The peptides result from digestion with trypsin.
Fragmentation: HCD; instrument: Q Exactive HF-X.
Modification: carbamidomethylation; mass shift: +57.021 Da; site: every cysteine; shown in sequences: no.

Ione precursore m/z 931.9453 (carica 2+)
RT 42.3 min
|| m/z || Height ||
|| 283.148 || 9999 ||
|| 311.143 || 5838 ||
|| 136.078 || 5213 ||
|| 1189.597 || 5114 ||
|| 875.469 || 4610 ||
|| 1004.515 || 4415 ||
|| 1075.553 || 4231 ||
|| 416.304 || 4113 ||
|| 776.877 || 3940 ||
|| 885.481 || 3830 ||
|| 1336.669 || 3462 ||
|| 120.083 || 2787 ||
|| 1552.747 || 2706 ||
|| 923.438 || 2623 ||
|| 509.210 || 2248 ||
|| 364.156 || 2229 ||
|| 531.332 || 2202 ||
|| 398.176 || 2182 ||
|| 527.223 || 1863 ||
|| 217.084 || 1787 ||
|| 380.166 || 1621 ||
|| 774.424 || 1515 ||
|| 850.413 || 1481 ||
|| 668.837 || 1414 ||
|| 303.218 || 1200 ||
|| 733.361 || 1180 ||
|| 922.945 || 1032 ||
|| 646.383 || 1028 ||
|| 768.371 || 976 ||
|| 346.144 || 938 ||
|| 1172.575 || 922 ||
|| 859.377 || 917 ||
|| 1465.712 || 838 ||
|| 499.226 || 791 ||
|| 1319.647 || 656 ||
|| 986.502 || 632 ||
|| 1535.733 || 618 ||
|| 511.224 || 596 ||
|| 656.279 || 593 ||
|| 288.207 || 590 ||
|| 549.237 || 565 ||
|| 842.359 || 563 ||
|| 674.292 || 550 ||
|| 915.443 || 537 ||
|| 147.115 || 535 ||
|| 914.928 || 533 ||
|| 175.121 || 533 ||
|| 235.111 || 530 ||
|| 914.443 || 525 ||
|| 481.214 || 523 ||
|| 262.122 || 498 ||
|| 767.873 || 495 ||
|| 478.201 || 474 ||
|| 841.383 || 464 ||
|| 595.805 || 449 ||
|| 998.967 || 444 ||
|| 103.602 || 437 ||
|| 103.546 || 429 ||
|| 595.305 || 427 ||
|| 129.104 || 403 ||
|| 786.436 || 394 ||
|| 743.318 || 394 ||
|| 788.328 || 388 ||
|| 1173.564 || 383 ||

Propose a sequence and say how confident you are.
YFSEFNAETQDDLRK
Confidence: very strong

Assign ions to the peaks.
120.083: F immonium
129.104: y1-H2O
136.078: Y immonium
147.115: y1
217.084: internal SE
235.111: internal FS
262.122: internal FN
283.148: a2
303.218: y2
311.143: b2
346.144: internal FSE-H2O
364.156: internal FSE
380.166: b3-H2O
398.176: b3
416.304: y3
478.201: internal SEFN
499.226: a4
509.210: b4-H2O
511.224: internal FSEF
527.223: b4
531.332: y4
595.305: y10²⁺
595.805: y10²⁺ M+1
656.279: b5-H2O
668.837: y11²⁺
674.292: b5
733.361: y12²⁺
767.873: y13-H2O²⁺
774.424: y6
776.877: y13²⁺
788.328: b6
850.413: y14²⁺
859.377: b7
875.469: y7
922.945: precursor-H2O²⁺
923.438: precursor-NH3²⁺
986.502: y8-H2O
1004.515: y8
1075.553: y9
1172.575: y10-NH3
1189.597: y10
1319.647: y11-NH3
1336.669: y11
1465.712: y12
1535.733: y13-NH3
1552.747: y13

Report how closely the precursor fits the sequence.
Computed m/z 931.9314, giving +14.9 ppm error.